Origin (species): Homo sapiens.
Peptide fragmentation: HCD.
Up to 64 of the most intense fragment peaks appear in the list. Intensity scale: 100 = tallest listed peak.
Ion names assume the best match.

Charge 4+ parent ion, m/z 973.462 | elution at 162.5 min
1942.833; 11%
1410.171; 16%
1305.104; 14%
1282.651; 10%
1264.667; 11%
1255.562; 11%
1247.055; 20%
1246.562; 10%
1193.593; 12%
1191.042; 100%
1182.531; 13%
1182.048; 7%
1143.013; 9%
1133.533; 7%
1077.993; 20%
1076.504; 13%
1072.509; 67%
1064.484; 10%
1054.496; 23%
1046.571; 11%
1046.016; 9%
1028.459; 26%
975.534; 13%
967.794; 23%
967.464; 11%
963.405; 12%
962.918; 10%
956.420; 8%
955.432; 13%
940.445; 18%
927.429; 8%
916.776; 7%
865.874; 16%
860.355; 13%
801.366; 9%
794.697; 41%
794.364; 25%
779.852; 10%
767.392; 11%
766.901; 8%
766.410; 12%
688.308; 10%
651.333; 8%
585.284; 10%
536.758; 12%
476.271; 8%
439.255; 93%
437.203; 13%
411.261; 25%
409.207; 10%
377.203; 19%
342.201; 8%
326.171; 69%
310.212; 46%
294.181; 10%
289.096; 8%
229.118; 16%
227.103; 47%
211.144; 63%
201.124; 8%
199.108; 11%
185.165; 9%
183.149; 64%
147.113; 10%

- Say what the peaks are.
  147.113  y1 +K
377.203  y3 +TE
476.271  y4 +V
767.392  y6 +QY
927.429  y7 +C[Carbamidomethyl]
1064.484  y8 +H
779.852  y12(2+)
865.874  y14(2+) +GD
1942.833  y16 +PD
1028.459  y17(2+) +I
1077.993  y18(2+) +V
1191.042  y20(2+) +PE
794.364  y20(3+)
1255.562  y21(2+) +E
1305.104  y22(2+) +V
1410.171  y24(2+) +PI
940.445  y24(3+)
688.308  b6
860.355  b8 +N[Deamidated]G
1072.509  b10 +LV
1282.651  b12 +PI
962.918  y16-H2O(2+)
963.405  y16-NH3(2+)
1182.531  y20-NH3(2+)
1246.562  y21-H2O(2+)
1247.055  y21-NH3(2+)
955.432  b9-H2O
956.420  b9-NH3
1054.496  b10-H2O
183.149  int PI-CO
199.108  int EP-CO
201.124  int SI
211.144  int PI
227.103  int EP
229.118  int VE
289.096  int C[Carbamidomethyl]Q
310.212  int LVP
326.171  int VEP
342.201  int IVE
439.255  int PIVE
651.333  int PEVIPD
794.697  y20(3+)+i

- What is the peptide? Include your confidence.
  ASIC[Carbamidomethyl]QQN[Deamidated]GLVPIVEPEVIPDGDHDLEHC[Carbamidomethyl]QYVTEK (95%)

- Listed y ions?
  y1, y3, y4, y6, y7, y8, y12, y14, y16, y17, y18, y20, y21, y22 and y24.

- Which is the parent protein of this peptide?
  Fructose-bisphosphate aldolase B (ALDOB, P05062), residues 175 to 208.